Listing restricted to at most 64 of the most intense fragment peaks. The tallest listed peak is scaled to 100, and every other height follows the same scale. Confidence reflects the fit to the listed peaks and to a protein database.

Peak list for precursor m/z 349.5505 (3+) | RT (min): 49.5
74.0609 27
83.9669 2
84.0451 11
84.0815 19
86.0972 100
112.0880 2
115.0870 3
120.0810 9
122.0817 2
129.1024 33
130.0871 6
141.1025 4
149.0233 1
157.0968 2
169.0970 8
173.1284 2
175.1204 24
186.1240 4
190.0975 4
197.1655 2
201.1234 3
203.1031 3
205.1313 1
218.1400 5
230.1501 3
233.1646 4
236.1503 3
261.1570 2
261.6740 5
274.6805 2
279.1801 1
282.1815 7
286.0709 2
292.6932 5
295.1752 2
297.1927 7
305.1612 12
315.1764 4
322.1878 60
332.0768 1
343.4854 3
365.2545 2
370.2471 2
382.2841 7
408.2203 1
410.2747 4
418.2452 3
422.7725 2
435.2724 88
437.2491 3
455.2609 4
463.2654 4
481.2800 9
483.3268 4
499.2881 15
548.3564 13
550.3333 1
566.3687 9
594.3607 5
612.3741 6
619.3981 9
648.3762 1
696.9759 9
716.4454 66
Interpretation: TTKPAIIFR - 99%
Chemical formula: C49H83N13O12; Calculated monoisotopic mass: 1045.6284 Da; Explained intensity: 77%; Bond coverage: 7 of 8; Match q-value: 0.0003; Organism: Homo sapiens
Fragment annotation:
74.0609 a1
84.0815 immonium K-NH3
86.0972 immonium L/I
112.0880 immonium R-NH3
120.0810 immonium F
141.1025 internal-PA-CO
157.0968 b3-H2O++
169.0970 internal-PA
175.1204 y1
203.1031 b2
218.1400 y3++
230.1501 internal-TK
274.6805 y4++
282.1815 internal-PAI
297.1927 internal-KPA
305.1612 y2-NH3
322.1878 y2
410.2747 internal-KPAI
418.2452 y3-NH3
422.7725 y7++
435.2724 y3
481.2800 b5-H2O
499.2881 b5
548.3564 y4
594.3607 b6-H2O
612.3741 b6
619.3981 y5
716.4454 y6

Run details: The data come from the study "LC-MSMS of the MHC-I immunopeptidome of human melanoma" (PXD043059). Sample source (organism): Homo sapiens. There was no protease digestion in this experiment. The peptides were measured on orbitrap.